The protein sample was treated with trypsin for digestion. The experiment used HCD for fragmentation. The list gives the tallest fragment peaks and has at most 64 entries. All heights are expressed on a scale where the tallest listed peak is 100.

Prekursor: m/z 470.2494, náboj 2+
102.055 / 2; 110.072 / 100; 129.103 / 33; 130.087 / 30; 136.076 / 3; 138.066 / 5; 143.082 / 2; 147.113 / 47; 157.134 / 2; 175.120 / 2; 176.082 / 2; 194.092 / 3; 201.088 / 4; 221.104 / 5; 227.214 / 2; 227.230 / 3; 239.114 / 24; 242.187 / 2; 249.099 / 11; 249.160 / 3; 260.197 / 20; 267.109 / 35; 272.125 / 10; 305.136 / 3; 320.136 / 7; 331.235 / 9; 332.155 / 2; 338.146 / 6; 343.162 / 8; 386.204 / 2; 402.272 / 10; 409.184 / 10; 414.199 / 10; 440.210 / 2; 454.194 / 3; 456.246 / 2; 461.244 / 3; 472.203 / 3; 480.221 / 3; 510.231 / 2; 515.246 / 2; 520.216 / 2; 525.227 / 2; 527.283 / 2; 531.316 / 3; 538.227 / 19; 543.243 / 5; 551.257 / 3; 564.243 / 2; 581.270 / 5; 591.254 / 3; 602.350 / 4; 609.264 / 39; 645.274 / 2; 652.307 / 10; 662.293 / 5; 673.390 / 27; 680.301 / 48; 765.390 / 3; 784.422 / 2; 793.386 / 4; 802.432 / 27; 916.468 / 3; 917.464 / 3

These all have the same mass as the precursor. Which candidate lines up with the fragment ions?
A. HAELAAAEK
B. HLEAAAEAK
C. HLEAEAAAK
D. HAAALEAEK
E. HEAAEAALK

E

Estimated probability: 0.99
Assigned peaks: y1 (147.113), y2 (260.197), y3 (331.235), y4 (402.272), y5 (531.316), y6 (602.350), y7 (673.390), y8 (802.432), b2 (267.109), b3 (338.146), b4 (409.184), b5 (538.227), b6 (609.264), b6^2+ (305.136), b7 (680.301), b8 (793.386), y1-H2O (129.103), y1-NH3 (130.087), y2-H2O (242.187), y8-H2O (784.422), b2-H2O (249.099), b3-H2O (320.136), b5-H2O (520.216), b6-H2O (591.254), b7-H2O (662.293), a2 (239.114), a5 (510.231), a6 (581.270), a7 (652.307), a8 (765.390), p-H2O^2+ (461.244), int AA (143.082), int EA (201.088), int EAA (272.125), int AAEA (343.162), Imm-E (102.055), Imm-H (110.072)